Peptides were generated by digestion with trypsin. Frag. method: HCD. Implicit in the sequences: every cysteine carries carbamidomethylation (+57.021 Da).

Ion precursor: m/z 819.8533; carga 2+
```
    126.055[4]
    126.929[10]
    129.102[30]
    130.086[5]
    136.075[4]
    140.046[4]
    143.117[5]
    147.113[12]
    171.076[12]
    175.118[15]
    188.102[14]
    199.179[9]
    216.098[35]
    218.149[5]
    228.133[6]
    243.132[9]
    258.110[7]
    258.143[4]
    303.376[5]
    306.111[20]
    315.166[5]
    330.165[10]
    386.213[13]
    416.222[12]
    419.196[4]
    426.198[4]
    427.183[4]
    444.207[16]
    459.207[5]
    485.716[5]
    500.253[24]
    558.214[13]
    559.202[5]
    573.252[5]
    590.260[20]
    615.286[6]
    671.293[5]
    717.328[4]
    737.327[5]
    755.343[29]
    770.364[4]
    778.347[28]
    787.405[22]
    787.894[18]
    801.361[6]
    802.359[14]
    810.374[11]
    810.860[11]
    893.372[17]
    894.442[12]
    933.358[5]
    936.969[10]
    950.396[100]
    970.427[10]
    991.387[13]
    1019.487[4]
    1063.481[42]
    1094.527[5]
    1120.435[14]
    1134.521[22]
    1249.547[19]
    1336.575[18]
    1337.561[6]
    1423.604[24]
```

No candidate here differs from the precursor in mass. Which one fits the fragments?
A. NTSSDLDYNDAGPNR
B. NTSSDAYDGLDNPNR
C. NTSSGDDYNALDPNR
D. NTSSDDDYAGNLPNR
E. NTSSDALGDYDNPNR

Answer: E
The matched b and y ions number 7 for A, 10 for B, 6 for C, 8 for D and 13 for E.

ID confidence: secure
Peak labels: immonium Y (136.08) | y1 (175.12) | a2 (188.10) | b2 (216.10) | y3 (386.21) | y4 (500.25) | b6-H2O (558.21) | b6-NH3 (559.20) | y5 (615.29) | b7-H2O (671.29) | y6 (778.35) | y7 (893.37) | y8-NH3 (933.36) | y8 (950.40) | y9 (1063.48) | y10 (1134.52) | y11 (1249.55) | y12 (1336.58) | y13 (1423.60)